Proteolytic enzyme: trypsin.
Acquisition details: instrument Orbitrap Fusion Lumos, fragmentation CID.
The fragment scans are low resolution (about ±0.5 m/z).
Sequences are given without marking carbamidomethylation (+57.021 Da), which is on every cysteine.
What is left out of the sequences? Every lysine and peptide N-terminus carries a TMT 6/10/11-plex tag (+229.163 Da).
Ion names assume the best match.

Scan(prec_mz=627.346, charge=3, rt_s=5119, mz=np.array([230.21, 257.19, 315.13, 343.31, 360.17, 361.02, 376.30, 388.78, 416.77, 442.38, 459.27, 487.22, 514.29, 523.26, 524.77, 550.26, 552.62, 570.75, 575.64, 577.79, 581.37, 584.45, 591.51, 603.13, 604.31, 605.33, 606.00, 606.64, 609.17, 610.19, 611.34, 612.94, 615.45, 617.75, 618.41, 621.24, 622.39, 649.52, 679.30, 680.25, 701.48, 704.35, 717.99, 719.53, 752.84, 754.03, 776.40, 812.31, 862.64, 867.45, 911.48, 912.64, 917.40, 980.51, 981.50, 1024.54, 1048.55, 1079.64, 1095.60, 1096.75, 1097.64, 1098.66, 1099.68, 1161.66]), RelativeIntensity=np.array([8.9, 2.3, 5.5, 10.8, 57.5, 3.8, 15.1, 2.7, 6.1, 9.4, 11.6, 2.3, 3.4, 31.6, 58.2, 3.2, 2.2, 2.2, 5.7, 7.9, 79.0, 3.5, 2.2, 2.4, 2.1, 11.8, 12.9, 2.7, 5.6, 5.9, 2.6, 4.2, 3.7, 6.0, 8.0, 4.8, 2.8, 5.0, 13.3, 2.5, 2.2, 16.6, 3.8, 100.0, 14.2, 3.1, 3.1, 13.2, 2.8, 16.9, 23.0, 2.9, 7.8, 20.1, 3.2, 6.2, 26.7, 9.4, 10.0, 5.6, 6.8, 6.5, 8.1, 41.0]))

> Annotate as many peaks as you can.
y4++ 360.17
y1 376.30
b6++ 459.27
y2 523.26
b7++ 524.77
b8++ 581.37
b10++ 679.30
y4-H2O 701.48
y10++ 717.99
y4 719.53
b11++ 752.84
b6 917.40
b7 1048.55
b8 1161.66

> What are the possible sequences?
SEVQDEMLPVFK
Probability correct: 99%

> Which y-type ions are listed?
y1, y2, y4 and y10.

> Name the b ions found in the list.
b6, b7, b8, b10 and b11.

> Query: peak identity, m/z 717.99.
m/z 717.99 = y10++; the last 10 residues (VQDEMLPVFK), charge 2+.